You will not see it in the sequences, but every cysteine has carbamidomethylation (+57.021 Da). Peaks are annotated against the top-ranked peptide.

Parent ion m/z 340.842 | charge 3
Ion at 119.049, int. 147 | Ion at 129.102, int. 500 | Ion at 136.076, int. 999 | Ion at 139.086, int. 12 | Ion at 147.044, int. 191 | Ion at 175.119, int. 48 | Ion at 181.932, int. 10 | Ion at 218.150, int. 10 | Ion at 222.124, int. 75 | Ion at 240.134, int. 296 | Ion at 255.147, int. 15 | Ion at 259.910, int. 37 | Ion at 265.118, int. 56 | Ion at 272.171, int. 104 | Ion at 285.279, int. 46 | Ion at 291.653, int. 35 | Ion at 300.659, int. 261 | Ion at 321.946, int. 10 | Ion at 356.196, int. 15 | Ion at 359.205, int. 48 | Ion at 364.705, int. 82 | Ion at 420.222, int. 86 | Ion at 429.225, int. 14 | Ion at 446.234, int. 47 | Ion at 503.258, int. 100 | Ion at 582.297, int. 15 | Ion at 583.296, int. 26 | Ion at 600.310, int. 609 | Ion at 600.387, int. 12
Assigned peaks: 175.119 is y1 +R, 272.171 is y2 +P, 359.205 is y3 +S, 446.234 is y4 +S, 503.258 is y5 +G, 600.310 is y6 +P, 300.659 is y6^2+, 364.705 is y7^2+ +K, 429.225 is y8^2+ +E, 255.147 is y2-NH3, 582.297 is y6-H2O, 291.653 is y6-H2O^2+, 356.196 is y7-NH3^2+, 420.222 is y8-H2O^2+, 265.118 is a2, 136.076 is imm. Y
Likeliest peptide: YEKPGSSPR
How sure: very strong
Alternative assignments: nothing close
Mods: none
Chemical formula: C44H69N13O15
Calculated mass: 1019.5036 Da
Intensity explained: 65%
Backbone bonds with an ion: 8 of 8
Protein: Fibronectin (FN1, G7N8U7)
Residues: 2028-2036
Observed mass: 1019.504 Da

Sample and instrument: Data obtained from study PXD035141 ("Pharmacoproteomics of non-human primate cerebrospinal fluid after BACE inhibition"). The origin of the sample is Macaca mulatta. The sample: material: cerebrospinal fluid. For digestion, trypsin was used. Tandem mass spectra were obtained on Q Exactive by means of HCD fragmentation.